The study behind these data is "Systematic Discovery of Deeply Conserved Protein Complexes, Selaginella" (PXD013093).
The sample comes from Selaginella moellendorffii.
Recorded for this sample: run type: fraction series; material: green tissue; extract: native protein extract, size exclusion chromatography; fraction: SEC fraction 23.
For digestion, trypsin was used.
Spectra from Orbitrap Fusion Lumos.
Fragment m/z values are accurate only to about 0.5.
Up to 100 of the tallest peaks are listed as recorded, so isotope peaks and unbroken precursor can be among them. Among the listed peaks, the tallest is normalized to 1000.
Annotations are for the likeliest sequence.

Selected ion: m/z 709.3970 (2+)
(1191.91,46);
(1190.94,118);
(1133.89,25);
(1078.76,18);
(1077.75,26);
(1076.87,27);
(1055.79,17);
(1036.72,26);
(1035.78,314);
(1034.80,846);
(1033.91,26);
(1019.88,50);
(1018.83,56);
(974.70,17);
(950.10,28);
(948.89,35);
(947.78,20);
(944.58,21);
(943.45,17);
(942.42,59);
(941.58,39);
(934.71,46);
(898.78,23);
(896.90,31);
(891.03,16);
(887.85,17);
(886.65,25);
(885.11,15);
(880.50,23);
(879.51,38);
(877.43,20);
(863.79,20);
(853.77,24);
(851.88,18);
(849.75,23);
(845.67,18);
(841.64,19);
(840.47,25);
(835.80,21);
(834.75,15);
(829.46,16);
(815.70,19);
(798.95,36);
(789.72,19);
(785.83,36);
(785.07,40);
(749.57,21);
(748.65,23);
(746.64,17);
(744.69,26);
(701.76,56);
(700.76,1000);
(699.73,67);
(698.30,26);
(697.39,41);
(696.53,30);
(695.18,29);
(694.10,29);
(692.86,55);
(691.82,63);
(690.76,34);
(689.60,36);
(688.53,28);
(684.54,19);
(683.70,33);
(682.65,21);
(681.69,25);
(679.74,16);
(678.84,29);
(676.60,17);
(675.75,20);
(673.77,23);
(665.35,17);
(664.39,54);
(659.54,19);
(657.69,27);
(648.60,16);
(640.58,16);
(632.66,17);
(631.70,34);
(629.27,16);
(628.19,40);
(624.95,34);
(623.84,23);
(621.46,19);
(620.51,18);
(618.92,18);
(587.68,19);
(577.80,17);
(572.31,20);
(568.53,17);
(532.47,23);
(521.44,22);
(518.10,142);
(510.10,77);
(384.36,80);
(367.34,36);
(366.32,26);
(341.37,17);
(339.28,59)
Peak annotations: 521.44 = y4, 1034.80 = y9, 518.10 = y9^2, 1133.89 = y10 +V, 1190.94 = y11 +G, 384.36 = b4, 366.32 = b4-H2O, 367.34 = b4-NH3, 700.76 = p-H2O^2, 1035.78 = y9 13C, 1191.91 = y11 13C
Proposed peptides:
  QVGVPSMVVFLNK (confidence 90%)
Modifications: none
Theoretical neutral mass: 1416.7799 Da
Share of listed intensity explained: 52%
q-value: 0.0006
Measured neutral mass: 1416.779 Da
Residues the ladder does not order: Q1-V2, P5-V9, F10-K13